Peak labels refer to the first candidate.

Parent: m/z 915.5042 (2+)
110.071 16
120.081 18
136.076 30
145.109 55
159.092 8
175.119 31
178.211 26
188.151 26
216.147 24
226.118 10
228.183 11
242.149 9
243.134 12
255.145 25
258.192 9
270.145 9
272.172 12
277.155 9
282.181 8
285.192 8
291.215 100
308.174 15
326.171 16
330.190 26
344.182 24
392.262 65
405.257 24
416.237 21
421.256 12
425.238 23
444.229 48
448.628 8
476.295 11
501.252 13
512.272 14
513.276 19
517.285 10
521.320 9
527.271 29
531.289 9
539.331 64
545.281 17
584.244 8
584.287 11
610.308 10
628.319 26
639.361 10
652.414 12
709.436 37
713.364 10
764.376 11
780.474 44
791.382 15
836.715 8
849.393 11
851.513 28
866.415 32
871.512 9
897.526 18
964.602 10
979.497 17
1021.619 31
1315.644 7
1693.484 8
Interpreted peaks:
120.08,immonium F
136.08,immonium Y
145.11,whole tag
188.15,a1
216.15,b1
242.15,internal-GLA
291.22,y1
330.19,b2
392.26,y2
416.24,a3
444.23,b3
517.29,a4
521.32,y3-H2O
527.27,b4-H2O
539.33,y3
545.28,b4
628.32,b5-H2O
652.41,y4
709.44,y5
780.47,y6
791.38,b6-H2O
849.39,b7-NH3
851.51,y7
866.42,b7
964.60,y8
979.50,b8
1021.62,y9
Proposed sequence: [iTRAQ4plex]-ANNTTYGLAAGLFTK[iTRAQ4plex], 0.99
Formula: C77[13C]6H132N20[15N]2O24; Error: +0.6 ppm; Cleavages seen: 13 of 14; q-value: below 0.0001; Source protein: Aldehyde dehydrogenase 1A1 (Aldh1a1, P24549); Position in protein: 421-435; Organism: Mus musculus

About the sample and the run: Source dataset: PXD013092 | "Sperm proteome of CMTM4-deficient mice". The sample derives from Mus musculus. Conditions of this sample: material: sperm; itraq mix: Cmtm4 knockout and wild type. Proteolysis: trypsin. Spectrometer: Q Exactive.